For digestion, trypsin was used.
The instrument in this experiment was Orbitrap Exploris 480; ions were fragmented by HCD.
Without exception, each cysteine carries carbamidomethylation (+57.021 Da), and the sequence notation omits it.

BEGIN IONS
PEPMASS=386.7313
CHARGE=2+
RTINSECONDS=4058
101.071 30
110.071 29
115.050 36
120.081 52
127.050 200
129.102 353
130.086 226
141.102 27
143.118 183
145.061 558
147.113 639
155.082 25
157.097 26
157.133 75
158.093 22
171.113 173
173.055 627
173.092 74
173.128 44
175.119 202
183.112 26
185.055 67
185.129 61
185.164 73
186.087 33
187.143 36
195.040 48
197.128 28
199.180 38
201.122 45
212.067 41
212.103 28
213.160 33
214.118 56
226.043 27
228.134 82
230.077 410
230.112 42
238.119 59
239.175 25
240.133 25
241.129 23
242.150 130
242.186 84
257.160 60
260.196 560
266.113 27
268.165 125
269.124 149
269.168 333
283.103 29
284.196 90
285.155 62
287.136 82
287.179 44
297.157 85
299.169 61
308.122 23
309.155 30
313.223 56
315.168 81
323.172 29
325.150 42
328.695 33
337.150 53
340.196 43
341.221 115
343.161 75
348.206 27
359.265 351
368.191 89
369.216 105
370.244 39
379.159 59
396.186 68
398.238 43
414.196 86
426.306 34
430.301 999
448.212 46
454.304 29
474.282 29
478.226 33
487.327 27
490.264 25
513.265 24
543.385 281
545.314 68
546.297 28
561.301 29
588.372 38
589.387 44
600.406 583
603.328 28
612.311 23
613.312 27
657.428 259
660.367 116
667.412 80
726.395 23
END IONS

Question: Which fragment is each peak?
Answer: internal-GG (115.050); y1-H2O (129.102); y1-NH3 (130.086); internal-GL-CO (143.118); a2 (145.061); y1 (147.113); internal-LA-CO (157.133); internal-GL (171.113); b2 (173.055); internal-LA (185.129); internal-VL-CO (185.164); b3-H2O (212.067); internal-VL (213.160); internal-GGL (228.134); b3 (230.077); internal-GLA (242.150); y2-H2O (242.186); y2 (260.196); internal-LAV (284.196); internal-GGLA (299.169); a4 (315.168); b4-H2O (325.150); b4 (343.161); y3 (359.265); b5-H2O (396.186); b5 (414.196); y4 (430.301); b6 (513.265); y5 (543.385); y6 (600.406); y7 (657.428)

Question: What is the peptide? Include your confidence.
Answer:
1. DGGLAVLK (confident)

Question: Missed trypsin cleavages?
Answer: No missed cleavages.

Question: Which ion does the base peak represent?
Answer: Assignment for m/z 430.301: y4, i.e. the last 4 residues (AVLK), charge 1+.

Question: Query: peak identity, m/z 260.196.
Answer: The peak at m/z 260.196 is assigned to y2, which represents the last 2 residues (LK), charge 1+.